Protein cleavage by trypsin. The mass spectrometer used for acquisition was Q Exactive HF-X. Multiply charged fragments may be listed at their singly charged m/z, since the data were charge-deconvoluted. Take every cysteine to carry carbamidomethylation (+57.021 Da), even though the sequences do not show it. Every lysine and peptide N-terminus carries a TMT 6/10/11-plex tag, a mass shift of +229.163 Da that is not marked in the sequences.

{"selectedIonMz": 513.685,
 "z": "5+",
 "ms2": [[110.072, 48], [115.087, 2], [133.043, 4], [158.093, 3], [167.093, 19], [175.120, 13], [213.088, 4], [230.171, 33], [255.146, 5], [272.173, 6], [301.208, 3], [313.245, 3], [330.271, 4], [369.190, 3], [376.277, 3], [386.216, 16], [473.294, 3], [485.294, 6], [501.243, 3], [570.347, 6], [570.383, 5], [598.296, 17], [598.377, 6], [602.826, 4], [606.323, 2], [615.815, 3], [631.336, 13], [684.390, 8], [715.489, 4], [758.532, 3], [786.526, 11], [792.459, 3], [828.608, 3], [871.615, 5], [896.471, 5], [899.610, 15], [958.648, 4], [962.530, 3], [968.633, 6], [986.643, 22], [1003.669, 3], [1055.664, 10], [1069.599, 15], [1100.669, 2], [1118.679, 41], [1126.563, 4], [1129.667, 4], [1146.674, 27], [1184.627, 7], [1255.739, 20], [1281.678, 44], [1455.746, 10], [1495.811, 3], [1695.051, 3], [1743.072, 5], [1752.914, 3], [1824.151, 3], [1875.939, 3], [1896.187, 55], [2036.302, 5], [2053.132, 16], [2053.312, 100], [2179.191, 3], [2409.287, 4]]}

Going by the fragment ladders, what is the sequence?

The precursor sits at m/z 513.685 with charge 5+, so the neutral mass is 2563.389 Da.

y series from the C-terminal end, starting value H2O + H+ (19.018):
y1 175.120: +156.102 = R
y2 272.173: +97.053 = P
y3 386.216: +114.043 = N
y4 501.243: +115.027 = D
y5 598.296: +97.053 = P
y7 1069.599: +471.303 = possibly K(+229.16) + N
y8 1184.627: +115.028 = D
y9 1281.678: +97.051 = P
End of the y ladder to MH+: 1282.72 = residues not identified by this step

b ladder (N-terminus first), start = proton (1.007):
b2 715.489: +714.482 = possibly K(+229.16) + Q, after taking off the terminal +229.16
b3 786.526: +71.037 = A
b4 899.610: +113.084 = L/I
b5 986.643: +87.033 = S
b6 1146.674: +160.031 = C(+57.02)
b 1495.811: +349.137 = possibly W + Y
b 2179.191: +683.380 = residues not identified by this step
From the final b ion to the full peptide (MH+, water subtracted): 367.19 = residues not identified by this step

b 1146.674 plus y 1281.678 differs from the neutral mass plus two protons by 137.05 = H

Sequence with mass gaps: [gap 714.482]ALSCHPD[gap 471.303]PDNPR. Leu and Ile weigh the same, so both are written L.

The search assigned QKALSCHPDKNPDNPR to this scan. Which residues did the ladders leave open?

714.482 Da is (tmt)-QK(tmt), whose residues add up to 714.479.
471.303 Da is K(tmt)N, whose residues add up to 471.301.
The peptide's calculated mass is 2563.390 Da.

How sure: very strong
Peak assignments: y1 175.120, y2 272.173, y3 386.216, y4 501.243, y5 598.296, y7 1069.599, y8 1184.627, y9 1281.678, b2 715.489, b3 786.526, b4 899.610, b5 986.643, b6 1146.674, b9 1495.811, b13 2179.191, y1-NH3 158.093, y2-NH3 255.146, y3-NH3 369.190, b5-H2O 968.633, a3 758.532, a4 871.615, a5 958.648, a6 1118.679, int(PDK) 570.347, int(PDKN) 684.390, int(PDKNPD) 896.471, Imm-H 110.072, Imm-C(cam) 133.043, whole tag 230.171